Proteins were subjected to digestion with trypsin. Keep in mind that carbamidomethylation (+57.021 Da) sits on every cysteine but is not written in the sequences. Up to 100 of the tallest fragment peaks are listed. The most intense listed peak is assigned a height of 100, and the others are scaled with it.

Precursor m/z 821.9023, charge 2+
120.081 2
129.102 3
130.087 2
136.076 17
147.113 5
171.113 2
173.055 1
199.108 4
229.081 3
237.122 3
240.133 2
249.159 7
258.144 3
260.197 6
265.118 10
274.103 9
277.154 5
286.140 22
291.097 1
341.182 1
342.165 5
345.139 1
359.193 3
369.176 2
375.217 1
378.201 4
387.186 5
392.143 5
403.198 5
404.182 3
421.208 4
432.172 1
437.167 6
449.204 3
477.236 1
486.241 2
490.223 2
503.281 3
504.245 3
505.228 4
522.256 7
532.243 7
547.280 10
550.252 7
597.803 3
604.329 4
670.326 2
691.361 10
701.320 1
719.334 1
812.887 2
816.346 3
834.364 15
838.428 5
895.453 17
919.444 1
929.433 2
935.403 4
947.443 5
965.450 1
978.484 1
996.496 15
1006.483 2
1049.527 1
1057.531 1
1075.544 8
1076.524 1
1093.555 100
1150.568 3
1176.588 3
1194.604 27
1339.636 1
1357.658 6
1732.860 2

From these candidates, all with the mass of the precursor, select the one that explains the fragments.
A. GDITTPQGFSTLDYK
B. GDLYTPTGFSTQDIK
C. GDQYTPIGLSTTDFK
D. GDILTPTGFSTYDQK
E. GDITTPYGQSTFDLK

B; GDLYTPTGFSTQDIK. b and y ions matched to peaks: 5 for A, 17 for B, 2 for C, 4 for D and 9 for E.

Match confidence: confident, 99%
Peaks accounted for:
120.08: F immonium
129.10: y1-H2O
130.09: y1-NH3
136.08: Y immonium
147.11: y1
171.11: int(TP-CO)
173.06: b2
199.11: int(TP)
237.12: int(YT-CO)
249.16: int(LY-CO)
258.14: a3
260.20: y2
265.12: int(YT)
277.15: int(LY)
286.14: b3
345.14: int(TQD)
378.20: int(LYT)
403.20: int(PTGF)
421.21: a4
432.17: int(STQD)
449.20: b4
503.28: y4
522.26: a5
532.24: b5-H2O
547.28: y10++
550.25: b5
597.80: y11++
604.33: y5
670.33: y12-H2O++
691.36: y6
812.89: prec-H2O++
838.43: y7
895.45: y8
978.48: y9-H2O
996.50: y9
1075.54: y10-H2O
1076.52: y10-NH3
1093.56: y10
1176.59: y11-H2O
1194.60: y11
1339.64: y12-H2O
1357.66: y12